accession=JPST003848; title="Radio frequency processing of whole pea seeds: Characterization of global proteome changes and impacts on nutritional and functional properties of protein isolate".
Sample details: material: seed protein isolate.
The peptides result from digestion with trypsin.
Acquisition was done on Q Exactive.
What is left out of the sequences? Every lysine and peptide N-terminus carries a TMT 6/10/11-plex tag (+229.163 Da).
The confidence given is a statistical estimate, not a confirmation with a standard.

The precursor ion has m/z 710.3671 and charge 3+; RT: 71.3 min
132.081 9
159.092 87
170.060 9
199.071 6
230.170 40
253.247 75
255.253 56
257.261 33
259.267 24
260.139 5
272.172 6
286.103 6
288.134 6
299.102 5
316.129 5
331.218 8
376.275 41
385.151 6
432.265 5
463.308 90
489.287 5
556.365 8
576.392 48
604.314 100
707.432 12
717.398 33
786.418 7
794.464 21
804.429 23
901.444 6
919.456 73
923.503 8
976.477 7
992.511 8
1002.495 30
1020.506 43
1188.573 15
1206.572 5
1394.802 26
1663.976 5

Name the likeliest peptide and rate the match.
TTGDISDTWESMISK (0.99)

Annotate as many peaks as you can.
y1 376.275, y2 463.308, y3 576.392, y4 707.432, y5 794.464, y6 923.503, b1 331.218, b2 432.265, b3 489.287, b4 604.314, b5 717.398, b6 804.429, b7 919.456, b8 1020.506, b6-H2O 786.418, b7-H2O 901.444, b8-H2O 1002.495, b9-H2O 1188.573, a8 992.511, int. TW-CO 260.139, int. TW 288.134, int. WE 316.129, imm. W 159.092, intact tag 230.170

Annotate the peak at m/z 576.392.
The ion y3 gives the peak at m/z 576.392; it corresponds to the last 3 residues (ISK), charge 1+.

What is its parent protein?
Alpha-galactosidase (KIW84_033899, A0A9D4XZU2, Pisum sativum), residues 222 to 236 (shared; other genes: 1).